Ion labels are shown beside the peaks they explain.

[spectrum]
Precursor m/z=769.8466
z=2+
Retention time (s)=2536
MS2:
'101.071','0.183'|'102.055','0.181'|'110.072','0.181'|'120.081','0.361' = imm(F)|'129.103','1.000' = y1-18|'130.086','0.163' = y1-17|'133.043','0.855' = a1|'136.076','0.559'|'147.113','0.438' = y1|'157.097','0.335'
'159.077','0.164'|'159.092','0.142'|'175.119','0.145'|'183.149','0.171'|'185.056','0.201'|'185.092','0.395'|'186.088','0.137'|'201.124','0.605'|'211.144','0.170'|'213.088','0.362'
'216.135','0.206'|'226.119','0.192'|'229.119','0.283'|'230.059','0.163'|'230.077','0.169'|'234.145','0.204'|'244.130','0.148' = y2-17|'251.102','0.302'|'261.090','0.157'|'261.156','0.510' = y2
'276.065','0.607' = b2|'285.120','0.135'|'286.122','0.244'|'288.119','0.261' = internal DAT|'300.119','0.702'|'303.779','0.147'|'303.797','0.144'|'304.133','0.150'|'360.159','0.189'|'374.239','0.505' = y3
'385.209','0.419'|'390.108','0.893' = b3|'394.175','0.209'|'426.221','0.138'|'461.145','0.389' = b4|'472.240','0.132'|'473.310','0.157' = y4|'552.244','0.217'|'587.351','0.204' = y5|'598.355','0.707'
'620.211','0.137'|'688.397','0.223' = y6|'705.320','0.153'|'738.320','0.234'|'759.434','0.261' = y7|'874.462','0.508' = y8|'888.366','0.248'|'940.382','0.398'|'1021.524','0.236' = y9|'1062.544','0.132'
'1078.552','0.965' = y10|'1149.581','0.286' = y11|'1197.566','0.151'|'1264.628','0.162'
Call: C[+57.0215]DNAGFDATNVLNK, 0.99
Modified residues: carbamidomethylation on C1
Mass error: -2.9 ppm
Intensity explained: 45%
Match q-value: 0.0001
Precursor neutral mass: 1537.679 Da
Order taken from the database: C1-D2

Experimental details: The sample was sourced from Actinia fragacea. Experimental condition: extract: SDT buffer protein extract, trypsin digest. Peptides were produced with trypsin as the protease. Peptides were fragmented with HCD and the spectra were recorded on Q Exactive HF.